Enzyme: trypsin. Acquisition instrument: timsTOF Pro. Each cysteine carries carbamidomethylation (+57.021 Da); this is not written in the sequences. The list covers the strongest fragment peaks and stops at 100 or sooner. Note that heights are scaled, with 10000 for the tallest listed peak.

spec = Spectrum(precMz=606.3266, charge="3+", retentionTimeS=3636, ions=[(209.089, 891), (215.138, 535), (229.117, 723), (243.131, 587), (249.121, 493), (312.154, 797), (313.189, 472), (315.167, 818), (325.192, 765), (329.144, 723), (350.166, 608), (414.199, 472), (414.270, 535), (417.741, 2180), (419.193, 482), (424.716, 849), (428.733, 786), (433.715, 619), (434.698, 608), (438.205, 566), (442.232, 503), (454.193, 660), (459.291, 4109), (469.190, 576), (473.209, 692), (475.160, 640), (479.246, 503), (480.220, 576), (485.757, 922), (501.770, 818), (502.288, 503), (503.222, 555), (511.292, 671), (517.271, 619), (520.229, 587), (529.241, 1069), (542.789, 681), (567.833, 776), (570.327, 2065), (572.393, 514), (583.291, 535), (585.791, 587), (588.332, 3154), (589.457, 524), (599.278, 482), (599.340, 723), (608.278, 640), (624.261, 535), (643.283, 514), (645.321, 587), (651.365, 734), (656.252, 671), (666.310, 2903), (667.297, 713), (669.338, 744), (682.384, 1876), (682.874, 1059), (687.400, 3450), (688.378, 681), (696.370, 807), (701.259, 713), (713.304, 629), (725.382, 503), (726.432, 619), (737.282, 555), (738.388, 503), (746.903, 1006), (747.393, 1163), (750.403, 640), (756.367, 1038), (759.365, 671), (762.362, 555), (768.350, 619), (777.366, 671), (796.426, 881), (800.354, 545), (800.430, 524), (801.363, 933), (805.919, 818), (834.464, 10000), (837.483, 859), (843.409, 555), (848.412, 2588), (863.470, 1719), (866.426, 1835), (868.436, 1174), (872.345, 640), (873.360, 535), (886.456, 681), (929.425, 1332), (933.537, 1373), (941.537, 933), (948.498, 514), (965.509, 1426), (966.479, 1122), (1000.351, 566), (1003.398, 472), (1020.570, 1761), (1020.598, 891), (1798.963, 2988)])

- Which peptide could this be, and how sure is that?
  1. QPVETEISVFVEPSKK, 0.99

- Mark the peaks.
  459.291: y4, 588.332: y5 +E, 687.400: y6 +V, 834.464: y7 +F, 417.741: y7++, 933.537: y8 +V, 1020.570: y9 +S, 682.384: y12++ +TEI, 746.903: y13++ +E, 796.426: y14++ +V, 325.192: b3 +QPV, 570.327: y5-H2O, 738.388: y13-NH3++, 209.089: b2-NH3, 666.310: b6-H2O, 667.297: b6-NH3, 866.426: b8-H2O, 965.509: b9-H2O, 966.479: b9-NH3, 215.138: internal EI-CO, 229.117: internal VE, 243.131: internal EI, 313.189: internal PSK, 442.232: internal EPSK, 669.338: internal PVETEI

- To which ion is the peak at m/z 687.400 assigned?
  The peak at m/z 687.400 comes from y6, that is, the last 6 residues (VEPSKK), charge 1+.

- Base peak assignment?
  The peak at m/z 834.464 is y7: the last 7 residues (FVEPSKK), charge 1+.

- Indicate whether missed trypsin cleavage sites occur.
  Cleavage did not occur after K15; the total is 1.